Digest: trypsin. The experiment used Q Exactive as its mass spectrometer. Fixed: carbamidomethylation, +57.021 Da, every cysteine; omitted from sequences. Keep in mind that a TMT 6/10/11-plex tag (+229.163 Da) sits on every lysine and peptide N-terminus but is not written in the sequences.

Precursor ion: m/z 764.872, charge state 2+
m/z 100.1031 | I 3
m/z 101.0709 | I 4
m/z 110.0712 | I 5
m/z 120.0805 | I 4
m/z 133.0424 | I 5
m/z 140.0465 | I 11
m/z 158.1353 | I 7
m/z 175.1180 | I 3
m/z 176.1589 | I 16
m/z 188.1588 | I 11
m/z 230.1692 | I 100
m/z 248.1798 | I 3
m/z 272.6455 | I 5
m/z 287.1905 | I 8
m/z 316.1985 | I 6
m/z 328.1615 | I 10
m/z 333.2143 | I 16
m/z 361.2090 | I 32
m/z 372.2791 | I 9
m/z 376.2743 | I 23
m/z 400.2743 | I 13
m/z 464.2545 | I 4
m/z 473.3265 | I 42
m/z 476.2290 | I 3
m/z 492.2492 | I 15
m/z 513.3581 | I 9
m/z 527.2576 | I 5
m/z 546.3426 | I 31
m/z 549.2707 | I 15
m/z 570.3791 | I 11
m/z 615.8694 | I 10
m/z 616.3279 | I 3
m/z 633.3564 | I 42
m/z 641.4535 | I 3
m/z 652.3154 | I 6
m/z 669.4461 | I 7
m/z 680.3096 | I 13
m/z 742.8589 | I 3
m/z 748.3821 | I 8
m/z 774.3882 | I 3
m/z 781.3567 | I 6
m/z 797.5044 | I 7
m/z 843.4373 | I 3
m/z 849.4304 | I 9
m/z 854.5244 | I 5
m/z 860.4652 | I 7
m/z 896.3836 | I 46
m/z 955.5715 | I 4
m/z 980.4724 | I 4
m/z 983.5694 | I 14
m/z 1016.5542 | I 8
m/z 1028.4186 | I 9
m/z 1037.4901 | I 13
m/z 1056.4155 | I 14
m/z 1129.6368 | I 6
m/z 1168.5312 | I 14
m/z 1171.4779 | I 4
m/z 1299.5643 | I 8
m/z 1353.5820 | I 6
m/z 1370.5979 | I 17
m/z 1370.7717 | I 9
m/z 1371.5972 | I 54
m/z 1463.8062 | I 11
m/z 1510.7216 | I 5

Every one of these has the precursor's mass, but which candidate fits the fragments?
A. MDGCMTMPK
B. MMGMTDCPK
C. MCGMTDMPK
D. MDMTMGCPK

Chosen: B (MMGMTDCPK). Matched ions (b and y): 7 for A, 15 for B, 5 for C and 9 for D.

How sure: 99%
Marked peaks:
m/z 133.0424: imm C(cam)
m/z 230.1692: cleaved tag
m/z 333.2143: a1+
m/z 361.2090: b1+
m/z 376.2743: y1+
m/z 464.2545: a2+
m/z 473.3265: y2+
m/z 492.2492: b2+
m/z 549.2707: b3+
m/z 616.3279: y3-NH3+
m/z 633.3564: y3+
m/z 652.3154: a4+
m/z 680.3096: b4+
m/z 748.3821: y4+
m/z 781.3567: b5+
m/z 849.4304: y5+
m/z 896.3836: b6+
m/z 980.4724: y6+
m/z 1028.4186: a7+
m/z 1037.4901: y7+
m/z 1056.4155: b7+
m/z 1168.5312: y8+